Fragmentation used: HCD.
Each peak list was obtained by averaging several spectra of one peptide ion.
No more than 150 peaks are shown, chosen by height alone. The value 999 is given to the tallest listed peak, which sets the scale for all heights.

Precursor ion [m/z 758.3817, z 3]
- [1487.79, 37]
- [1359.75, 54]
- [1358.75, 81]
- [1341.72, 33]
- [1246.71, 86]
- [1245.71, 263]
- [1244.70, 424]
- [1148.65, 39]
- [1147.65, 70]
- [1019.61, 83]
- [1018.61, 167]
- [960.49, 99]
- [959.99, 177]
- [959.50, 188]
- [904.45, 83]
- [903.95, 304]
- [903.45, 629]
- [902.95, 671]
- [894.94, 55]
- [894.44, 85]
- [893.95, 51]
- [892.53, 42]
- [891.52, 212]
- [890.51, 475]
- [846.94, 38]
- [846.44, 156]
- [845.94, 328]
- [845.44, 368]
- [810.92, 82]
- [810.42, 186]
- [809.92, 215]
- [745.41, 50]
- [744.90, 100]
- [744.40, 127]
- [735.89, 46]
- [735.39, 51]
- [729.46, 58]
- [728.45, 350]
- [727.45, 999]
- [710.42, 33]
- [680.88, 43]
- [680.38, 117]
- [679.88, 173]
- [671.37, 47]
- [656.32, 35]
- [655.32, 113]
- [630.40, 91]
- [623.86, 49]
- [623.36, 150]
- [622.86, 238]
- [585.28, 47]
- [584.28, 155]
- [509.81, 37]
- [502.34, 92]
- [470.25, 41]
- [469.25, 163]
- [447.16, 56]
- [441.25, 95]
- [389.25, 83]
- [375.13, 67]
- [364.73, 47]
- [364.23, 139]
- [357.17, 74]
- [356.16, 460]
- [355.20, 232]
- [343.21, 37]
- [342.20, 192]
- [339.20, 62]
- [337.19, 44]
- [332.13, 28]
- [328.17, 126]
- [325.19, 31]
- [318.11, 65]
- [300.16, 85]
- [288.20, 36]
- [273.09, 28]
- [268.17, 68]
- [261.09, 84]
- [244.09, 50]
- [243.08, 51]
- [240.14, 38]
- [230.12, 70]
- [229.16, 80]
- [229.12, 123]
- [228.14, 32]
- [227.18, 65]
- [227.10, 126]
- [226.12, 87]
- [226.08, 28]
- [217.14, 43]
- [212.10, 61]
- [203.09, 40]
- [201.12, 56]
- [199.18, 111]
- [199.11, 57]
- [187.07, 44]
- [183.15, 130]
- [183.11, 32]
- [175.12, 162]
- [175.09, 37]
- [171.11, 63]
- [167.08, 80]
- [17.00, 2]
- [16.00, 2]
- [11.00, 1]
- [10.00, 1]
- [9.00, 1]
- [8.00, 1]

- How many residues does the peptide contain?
  Residue count: 19.

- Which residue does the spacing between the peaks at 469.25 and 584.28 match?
  Subtraction gives 115.03, which matches the residue mass of aspartate (D) (115.03).

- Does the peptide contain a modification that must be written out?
  Yes (cyclisation to pyroglutamate on E1).

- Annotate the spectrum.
  727.45 y(6), 902.95 y(15)^2+, 903.45 y(15)^2+ iso1, 890.51 y(7), 356.16 b(3), 1244.70 y(10), 845.44 y(14)^2+, 728.45 y(6) iso1, 845.94 y(14)^2+ iso1, 903.95 y(15)^2+ iso2, 1245.71 y(10) iso1, 622.86 y(10)^2+, 355.20 int(PEK), 809.92 y(13)^2+, 891.52 y(7) iso1, 342.20 int(LLD), 959.50 y(16)^2+, 810.42 y(13)^2+ iso1, 959.99 y(16)^2+ iso1, 679.88 y(11)^2+, 1018.61 y(8), 469.25 b(4), 175.12 y(1), 846.44 y(14)^2+ iso2, 584.28 b(5), 623.36 y(10)^2+ iso1, 364.23 y(6)^2+, 744.40 y(12)^2+, 227.10 int(PE), 328.17 a(3), 229.12 int(LD), 680.38 y(11)^2+ iso1, 655.32 b(6), 199.18 int(LL-CO), 744.90 y(12)^2+ iso1, 960.49 y(16)^2+ iso2, 441.25 a(4), 502.34 y(4), 630.40 y(5), 226.12 int(PQ), 1246.71 y(10) iso2, 894.44 y(15)-NH3^2+, 300.16 int(LDA), 261.09 int(ME), 389.25 y(3), 1019.61 y(8) iso1, 904.45 y(15)^2+ iso3, 810.92 y(13)^2+ iso2, 1358.75 y(11), 357.17 b(3) iso1, 1147.65 y(9), 375.13 int(MEN), 318.11 int(DAM), 227.18 int(LL), 339.20 int(PQL), 212.10 int(NP), 729.46 y(6) iso2, 199.11 int(PE-CO), 447.16 int(DAME), 201.12 int(LD-CO), 894.94 y(15)-NH3^2+ iso1, 1359.75 y(11) iso1, 893.95 y(15)-H2O^2+, 735.39 y(12)-H2O^2+, 243.08 b(2), 244.09 int(EN), 745.41 y(12)^2+ iso2, 623.86 y(10)^2+ iso2, 364.73 y(6)^2+ iso1, 671.37 y(11)-NH3^2+, 585.28 b(5) iso1, 735.89 y(12)-H2O^2+ iso1, 337.19 int(PEK-H2O), 187.07 int(DA), 680.88 y(11)^2+ iso2, 892.53 y(7) iso2, 470.25 b(4) iso1, 203.09 int(AM), 1148.65 y(9) iso1, 846.94 y(14)^2+ iso3, 509.81 y(8)^2+, 343.21 int(LLD) iso1, 175.09 int(AM-CO), 1487.79 y(12), 288.20 y(2), 656.32 b(6) iso1, 710.42 y(6)-NH3, 1341.72 y(11)-NH3, 332.13 int(AME), 226.08 int(EN-H2O)

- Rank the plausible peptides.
  E[-18.0106]MLLDAMENPEKYPQLTIR - 0.99

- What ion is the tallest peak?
  The ion y(6) gives the peak at m/z 727.45; it corresponds to the last 6 residues (PQLTIR), charge 1+.